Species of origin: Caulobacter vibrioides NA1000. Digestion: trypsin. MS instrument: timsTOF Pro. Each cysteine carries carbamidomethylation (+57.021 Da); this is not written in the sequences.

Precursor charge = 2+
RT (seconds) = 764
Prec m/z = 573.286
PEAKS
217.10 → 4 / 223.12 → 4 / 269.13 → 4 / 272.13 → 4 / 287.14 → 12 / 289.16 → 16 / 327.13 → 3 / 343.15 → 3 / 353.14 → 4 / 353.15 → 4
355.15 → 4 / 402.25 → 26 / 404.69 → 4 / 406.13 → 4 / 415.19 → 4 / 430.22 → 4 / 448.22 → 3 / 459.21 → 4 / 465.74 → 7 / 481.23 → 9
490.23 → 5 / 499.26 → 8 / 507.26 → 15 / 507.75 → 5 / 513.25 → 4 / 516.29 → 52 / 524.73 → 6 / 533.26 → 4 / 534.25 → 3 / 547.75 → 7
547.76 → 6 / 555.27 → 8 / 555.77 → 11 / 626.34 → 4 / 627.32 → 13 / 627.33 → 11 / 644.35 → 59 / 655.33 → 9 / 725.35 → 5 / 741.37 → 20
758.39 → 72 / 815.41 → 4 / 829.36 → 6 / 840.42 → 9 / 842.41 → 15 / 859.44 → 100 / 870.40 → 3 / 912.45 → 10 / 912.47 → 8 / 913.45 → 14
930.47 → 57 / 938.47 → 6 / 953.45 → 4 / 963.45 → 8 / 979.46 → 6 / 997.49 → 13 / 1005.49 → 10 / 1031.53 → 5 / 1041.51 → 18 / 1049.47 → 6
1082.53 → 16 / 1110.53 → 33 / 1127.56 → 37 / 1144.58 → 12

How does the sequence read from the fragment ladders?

Converting the precursor at m/z 573.286 (2+) to neutral mass gives 1144.557 Da.

y ladder from the C-terminus, baseline water + proton = 19.018:
y2 289.16: +270.14 = a mass that would fit N + R
y3 402.25: +113.09 = L/I
y4 516.29: +114.04 = N
y5 644.35: +128.06 = Q
y6 758.39: +114.04 = N
y7 859.44: +101.05 = T
y8 930.47: +71.03 = A
y9 1031.53: +101.06 = T
Last y ion to whole peptide (MH+): 114.03 = N

Reading, N- to C-terminus: NTATNQNL<gap 270.14> (unresolved stretches are given as masses). Each L may be isoleucine.

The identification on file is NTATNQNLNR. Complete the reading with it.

NR accounts for the 270.14 gap (calc. 270.144).
Whole peptide: calculated 1144.558 Da, measured 1144.557.

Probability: 0.99
Peaks accounted for:
| m/z | ion |
|---|---|
| 289.16 | y2 |
| 402.25 | y3 |
| 516.29 | y4 |
| 644.35 | y5 |
| 758.39 | y6 |
| 859.44 | y7 |
| 430.22 | y7++ |
| 930.47 | y8 |
| 465.74 | y8++ |
| 1031.53 | y9 |
| 287.14 | b3 |
| 272.13 | y2-NH3 |
| 499.26 | y4-NH3 |
| 627.32 | y5-NH3 |
| 741.37 | y6-NH3 |
| 842.41 | y7-NH3 |
| 912.47 | y8-H2O |
| 913.45 | y8-NH3 |
| 507.26 | y9-H2O++ |
| 507.75 | y9-NH3++ |
| 269.13 | b3-H2O |
| 953.45 | b9-H2O |
| 415.19 | internal ATNQ |